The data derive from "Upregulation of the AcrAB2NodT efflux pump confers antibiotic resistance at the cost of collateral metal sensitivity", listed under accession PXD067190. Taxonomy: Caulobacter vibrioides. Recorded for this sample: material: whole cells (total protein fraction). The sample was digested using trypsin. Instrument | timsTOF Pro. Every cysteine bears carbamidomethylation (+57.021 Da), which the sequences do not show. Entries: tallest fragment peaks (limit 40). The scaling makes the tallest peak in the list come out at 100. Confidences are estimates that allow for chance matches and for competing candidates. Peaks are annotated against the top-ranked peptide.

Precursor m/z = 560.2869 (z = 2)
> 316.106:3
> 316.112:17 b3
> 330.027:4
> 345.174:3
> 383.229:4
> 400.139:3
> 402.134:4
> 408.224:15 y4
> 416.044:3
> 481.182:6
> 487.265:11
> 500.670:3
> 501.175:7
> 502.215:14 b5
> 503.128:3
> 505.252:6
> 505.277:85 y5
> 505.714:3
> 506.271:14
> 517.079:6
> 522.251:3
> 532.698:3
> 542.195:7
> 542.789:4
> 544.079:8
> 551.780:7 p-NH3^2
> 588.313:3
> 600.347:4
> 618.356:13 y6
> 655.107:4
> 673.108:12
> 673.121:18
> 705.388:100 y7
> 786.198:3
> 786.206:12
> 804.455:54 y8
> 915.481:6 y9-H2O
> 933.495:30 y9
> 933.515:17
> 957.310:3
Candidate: GEEVSIPGFGK
Assignment confidence: almost certain, 99%
Other possibilities: n/a
Elemental formula: C50H78N12O17 | Theoretical neutral mass: 1118.5608 Da | Precursor error: -1.4 ppm | Share of listed intensity explained: 65% | Backbone bonds with an ion: 6 of 10 | Protein match: Integration host factor (B7Z12_16570, A0A258CX34) | Location: 40-50 | Observed mass: 1118.559 Da | Residues the ladder does not order: G1-E2, G8-K11